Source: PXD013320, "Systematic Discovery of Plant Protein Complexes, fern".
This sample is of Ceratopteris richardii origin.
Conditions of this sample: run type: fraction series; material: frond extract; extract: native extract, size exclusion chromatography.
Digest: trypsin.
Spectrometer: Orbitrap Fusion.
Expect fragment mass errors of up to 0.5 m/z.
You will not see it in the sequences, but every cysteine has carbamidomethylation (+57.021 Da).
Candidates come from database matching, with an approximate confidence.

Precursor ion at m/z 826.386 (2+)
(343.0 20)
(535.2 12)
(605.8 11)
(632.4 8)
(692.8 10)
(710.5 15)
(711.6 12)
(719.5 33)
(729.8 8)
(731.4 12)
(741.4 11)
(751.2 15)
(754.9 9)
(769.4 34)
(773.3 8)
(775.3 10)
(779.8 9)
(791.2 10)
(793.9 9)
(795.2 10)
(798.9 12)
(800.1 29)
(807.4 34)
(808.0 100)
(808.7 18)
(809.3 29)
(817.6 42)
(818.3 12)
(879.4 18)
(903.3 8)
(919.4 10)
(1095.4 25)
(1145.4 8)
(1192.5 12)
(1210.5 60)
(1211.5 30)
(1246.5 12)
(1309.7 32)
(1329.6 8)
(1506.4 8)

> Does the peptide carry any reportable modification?
No.

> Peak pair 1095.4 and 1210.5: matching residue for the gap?
A residue mass of 115.0, that of aspartate (D), matches the observed gap of 115.1.

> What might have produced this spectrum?
DVQVDSEKTDETSAK, probability 99%

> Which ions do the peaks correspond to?
535.2  y5
751.2  y7
879.4  y8
1095.4  y10
1210.5  y11
605.8  y11 2+
1309.7  y12
719.5  y13 2+
343.0  b3
773.3  b7
1246.5  b11
1192.5  y11-H2O
710.5  y13-H2O 2+
817.6  precursor-H2O 2+
818.3  precursor-NH3 2+
1211.5  y11 13C

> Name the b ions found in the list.
b3, b7 and b11.